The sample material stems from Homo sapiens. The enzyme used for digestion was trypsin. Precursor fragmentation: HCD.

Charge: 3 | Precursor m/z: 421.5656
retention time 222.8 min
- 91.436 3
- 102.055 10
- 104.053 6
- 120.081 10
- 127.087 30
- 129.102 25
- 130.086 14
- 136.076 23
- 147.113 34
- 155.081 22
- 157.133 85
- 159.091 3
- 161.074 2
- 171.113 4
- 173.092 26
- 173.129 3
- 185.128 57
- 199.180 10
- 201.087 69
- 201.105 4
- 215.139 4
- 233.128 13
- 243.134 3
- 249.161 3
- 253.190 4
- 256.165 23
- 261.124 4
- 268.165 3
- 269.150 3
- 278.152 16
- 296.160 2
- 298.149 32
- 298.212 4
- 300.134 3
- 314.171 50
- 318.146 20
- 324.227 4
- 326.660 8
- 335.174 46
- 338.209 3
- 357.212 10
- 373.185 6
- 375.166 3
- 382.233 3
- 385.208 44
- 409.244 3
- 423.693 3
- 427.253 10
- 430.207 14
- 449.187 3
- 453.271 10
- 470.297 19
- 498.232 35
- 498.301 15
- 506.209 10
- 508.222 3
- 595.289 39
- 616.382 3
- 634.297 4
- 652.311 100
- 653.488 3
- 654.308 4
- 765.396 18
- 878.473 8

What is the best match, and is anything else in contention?
1. ALAELLGPYGMK 99%

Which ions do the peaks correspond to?
immonium E at 102.055 | immonium M at 104.053 | int. GP-CO at 127.087 | y1-H2O at 129.102 | y1-NH3 at 130.086 | immonium Y at 136.076 | y1 at 147.113 | int. GP at 155.081 | a2 at 157.133 | int. LG at 171.113 | int. AE-CO at 173.092 | b2 at 185.128 | int. AE at 201.087 | int. EL-CO at 215.139 | int. EL at 243.134 | b3 at 256.165 | y2-NH3 at 261.124 | int. LGP at 268.165 | y2 at 278.152 | int. LAE-H2O at 296.160 | y5^2 at 298.149 | int. LAE at 314.171 | y3-NH3 at 318.146 | y6^2 at 326.660 | y3 at 335.174 | a4 at 357.212 | int. GPYG at 375.166 | b4 at 385.208 | int. LAEL at 427.253 | int. PYGM at 449.187 | y5 at 595.289 | y6 at 652.311 | y7 at 765.396 | y8 at 878.473

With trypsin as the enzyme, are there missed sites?
No site was missed.

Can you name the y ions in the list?
y1, y2, y3, y5, y6, y7 and y8.

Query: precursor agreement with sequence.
+0.7 ppm, based on a calculated m/z of 421.5653.

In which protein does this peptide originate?
Nck-associated protein 1-like (NCKAP1L, P55160), residues 839 to 850.